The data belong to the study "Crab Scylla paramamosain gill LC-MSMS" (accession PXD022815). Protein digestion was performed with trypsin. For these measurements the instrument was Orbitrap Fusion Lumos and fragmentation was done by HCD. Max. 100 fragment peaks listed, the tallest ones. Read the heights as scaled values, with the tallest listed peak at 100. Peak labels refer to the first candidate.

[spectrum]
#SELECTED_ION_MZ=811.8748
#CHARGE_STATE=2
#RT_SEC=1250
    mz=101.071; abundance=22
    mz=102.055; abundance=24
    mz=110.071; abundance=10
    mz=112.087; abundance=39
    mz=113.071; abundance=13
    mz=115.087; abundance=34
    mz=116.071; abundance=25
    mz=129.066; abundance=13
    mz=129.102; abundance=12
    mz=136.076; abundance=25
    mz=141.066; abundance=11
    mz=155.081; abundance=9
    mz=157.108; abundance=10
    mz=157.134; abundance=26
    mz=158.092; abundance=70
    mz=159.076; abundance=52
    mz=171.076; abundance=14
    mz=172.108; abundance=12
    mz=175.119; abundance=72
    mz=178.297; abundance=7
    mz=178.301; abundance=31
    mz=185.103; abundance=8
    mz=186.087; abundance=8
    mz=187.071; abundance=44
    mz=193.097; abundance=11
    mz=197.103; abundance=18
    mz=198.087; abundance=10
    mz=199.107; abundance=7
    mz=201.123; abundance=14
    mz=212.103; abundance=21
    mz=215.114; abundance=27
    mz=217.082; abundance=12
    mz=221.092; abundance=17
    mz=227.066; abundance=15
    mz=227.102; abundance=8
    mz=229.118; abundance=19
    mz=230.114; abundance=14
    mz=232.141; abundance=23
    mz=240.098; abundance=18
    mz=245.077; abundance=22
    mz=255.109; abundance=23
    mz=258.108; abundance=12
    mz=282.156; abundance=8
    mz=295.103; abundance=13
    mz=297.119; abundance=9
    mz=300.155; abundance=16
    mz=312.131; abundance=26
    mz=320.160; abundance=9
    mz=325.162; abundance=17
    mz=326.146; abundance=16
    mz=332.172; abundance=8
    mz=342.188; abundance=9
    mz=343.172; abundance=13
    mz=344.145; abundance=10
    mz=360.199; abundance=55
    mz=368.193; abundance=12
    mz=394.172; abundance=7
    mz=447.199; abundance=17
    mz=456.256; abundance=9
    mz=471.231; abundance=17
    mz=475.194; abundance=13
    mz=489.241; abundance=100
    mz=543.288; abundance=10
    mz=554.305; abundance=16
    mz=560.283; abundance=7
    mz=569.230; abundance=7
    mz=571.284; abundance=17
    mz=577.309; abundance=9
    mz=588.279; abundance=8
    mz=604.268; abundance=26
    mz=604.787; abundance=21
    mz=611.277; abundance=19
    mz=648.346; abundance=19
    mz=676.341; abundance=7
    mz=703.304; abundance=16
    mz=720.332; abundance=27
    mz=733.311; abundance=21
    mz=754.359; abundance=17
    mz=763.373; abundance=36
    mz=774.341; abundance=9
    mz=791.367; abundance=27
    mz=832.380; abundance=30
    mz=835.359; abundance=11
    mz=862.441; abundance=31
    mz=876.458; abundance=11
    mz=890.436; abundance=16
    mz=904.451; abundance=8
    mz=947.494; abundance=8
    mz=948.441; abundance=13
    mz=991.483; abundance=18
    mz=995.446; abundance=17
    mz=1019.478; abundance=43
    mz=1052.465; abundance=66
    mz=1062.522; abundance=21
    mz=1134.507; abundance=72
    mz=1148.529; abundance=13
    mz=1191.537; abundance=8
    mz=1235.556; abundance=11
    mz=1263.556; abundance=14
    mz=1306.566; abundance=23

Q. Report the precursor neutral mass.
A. Subtract 1.00728 from the m/z and multiply the result by 2: 1621.735 Da.

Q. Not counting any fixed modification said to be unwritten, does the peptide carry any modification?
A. No modifications to list.

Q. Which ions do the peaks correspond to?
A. y4 (489.241), y1 (175.119), b10 (1134.507), y1-NH3 (158.092), y9 (1052.465), y3 (360.199), a2 (159.076), b2 (187.071), b9 (1019.478), Imm-R-NH3 (112.087), a7 (763.373), a8 (862.441), y7 (832.380), y2-NH3 (215.114), b7 (791.367), y5 (604.268), Imm-Y (136.076), Imm-E (102.055), y11-NH3 (1306.566), y2 (232.141), Imm-Q (101.071), int(ED) (245.077), y10^2 (604.787), y6 (733.311), b6-NH3 (611.277), int(ID) (229.118), int(EQ-H2O) (240.098), a9 (991.483), y13^2 (754.359), y8 (995.446), y4-H2O (471.231), b5 (571.284), int(GY) (221.092), b8 (890.436), b3 (300.155), int(ED-H2O) (227.066), b11 (1263.556), int(ID-CO) (201.123), int(EQ-CO) (230.114), y3-NH3 (343.172), int(ED-CO) (217.082), int(EQ) (258.108), int(GY-CO) (193.097), a11 (1235.556), a5 (543.288), int(VED) (344.145), y1-H2O (157.108), b7-NH3 (774.341), int(GYV) (320.160), int(AIDR) (456.256), y3-H2O (342.188), y10-NH3 (1191.537), int(QG) (186.087)

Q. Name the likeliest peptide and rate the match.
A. {"DAIDRGYVEDEQGR": "confident"}

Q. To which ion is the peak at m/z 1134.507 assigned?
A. m/z 1134.507 is b10: the first 10 residues (DAIDRGYVED), charge 1+.

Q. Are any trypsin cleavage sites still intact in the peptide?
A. Yes: after R5 (1 in all).

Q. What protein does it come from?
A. Cryptocyanin (O3P69_003807, A0AAW0UFM7), residues 339 to 352.